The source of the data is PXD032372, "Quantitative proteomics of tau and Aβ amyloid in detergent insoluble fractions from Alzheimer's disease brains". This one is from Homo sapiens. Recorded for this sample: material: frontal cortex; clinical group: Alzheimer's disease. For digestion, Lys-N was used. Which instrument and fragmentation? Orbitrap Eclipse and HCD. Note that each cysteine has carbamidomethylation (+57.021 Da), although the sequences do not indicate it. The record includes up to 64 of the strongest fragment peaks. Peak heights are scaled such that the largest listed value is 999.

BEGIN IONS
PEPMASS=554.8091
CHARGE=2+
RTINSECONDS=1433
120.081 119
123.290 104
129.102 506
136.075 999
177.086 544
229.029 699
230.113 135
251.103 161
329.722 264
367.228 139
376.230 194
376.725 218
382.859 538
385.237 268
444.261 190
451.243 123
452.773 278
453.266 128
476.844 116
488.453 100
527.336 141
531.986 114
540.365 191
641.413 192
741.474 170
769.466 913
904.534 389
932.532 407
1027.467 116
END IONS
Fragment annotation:
ion	m/z
imm Y	136.075
b7+	769.466
y2+	177.086
b8+	932.532
a8+	904.534
b7++	385.237
b7-NH3++	376.725
b7-H2O++	376.230
b6+	641.413
b5+	540.365
a7+	741.474
int YS	251.103
int TQ	230.113
First choice: KRAALTQYSA
Confidence: 90%
Also possible: none
Molecular formula: C48H81N15O15 | Theoretical neutral mass: 1107.6037 Da | Mass error: -0.0 ppm | Bond coverage: 4 of 9 | Organism: Homo sapiens | Observed mass: 1107.604 Da | Order taken from the database: K1-L5, S9-A10